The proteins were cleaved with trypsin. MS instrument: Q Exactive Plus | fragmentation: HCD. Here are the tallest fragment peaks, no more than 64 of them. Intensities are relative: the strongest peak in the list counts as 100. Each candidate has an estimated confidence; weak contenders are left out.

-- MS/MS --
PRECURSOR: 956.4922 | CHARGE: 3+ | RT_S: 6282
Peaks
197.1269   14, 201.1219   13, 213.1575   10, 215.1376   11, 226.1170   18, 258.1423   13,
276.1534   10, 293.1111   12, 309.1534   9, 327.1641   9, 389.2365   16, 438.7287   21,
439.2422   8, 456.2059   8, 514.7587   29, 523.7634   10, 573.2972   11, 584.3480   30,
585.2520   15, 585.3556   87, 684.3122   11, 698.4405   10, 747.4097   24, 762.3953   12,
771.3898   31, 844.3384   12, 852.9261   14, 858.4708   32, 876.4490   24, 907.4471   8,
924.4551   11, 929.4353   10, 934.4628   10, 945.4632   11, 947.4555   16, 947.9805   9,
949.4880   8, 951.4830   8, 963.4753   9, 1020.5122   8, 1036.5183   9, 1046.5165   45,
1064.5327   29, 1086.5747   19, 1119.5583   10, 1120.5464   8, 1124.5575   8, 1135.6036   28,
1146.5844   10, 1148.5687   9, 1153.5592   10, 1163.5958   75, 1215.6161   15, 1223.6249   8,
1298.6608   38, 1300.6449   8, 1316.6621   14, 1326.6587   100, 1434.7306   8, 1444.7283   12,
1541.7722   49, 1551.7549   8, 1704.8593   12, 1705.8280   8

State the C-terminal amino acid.
K = lysine.

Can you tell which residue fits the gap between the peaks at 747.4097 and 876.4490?
The separation is 129.0393, consistent with glutamate (E) at residue mass 129.0426.

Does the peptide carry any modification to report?
Yes. Modification entry: carbamidomethylation on C20.

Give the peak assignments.
276.1534 → y2 +EK
389.2365 → y3 +L
585.3556 → y5 +PV
698.4405 → y6 +I
858.4708 → y7 +C[+57.0215]
1086.5747 → y9 +EV
1215.6161 → y10 +E
1316.6621 → y11 +T
1444.7283 → y13 +GA
1541.7722 → y14 +P
771.3898 → y14++
1704.8593 → y15 +Y
852.9261 → y15++
584.3480 → b6
747.4097 → b7 +Y
876.4490 → b8 +E
438.7287 → b8++
963.4753 → b9 +S
1064.5327 → b10 +T
1163.5958 → b11 +V
1326.6587 → b12 +Y
1551.7549 → b15 +PGA
258.1423 → y2-H2O
1298.6608 → y11-H2O
762.3953 → y14-H2O++
945.4632 → b9-H2O
1046.5165 → b10-H2O
523.7634 → b10-H2O++
1146.5844 → b11-NH3
573.2972 → b11-H2O++
1135.6036 → a11
197.1269 → internal-PV
201.1219 → internal-TV
213.1575 → internal-VL
226.1170 → internal-PGA
293.1111 → internal-YE
327.1641 → internal-PGAT
456.2059 → internal-PGATE

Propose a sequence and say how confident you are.
  RGATVVYESTVYPGATEEVC[+57.0215]IPVLEK	almost certain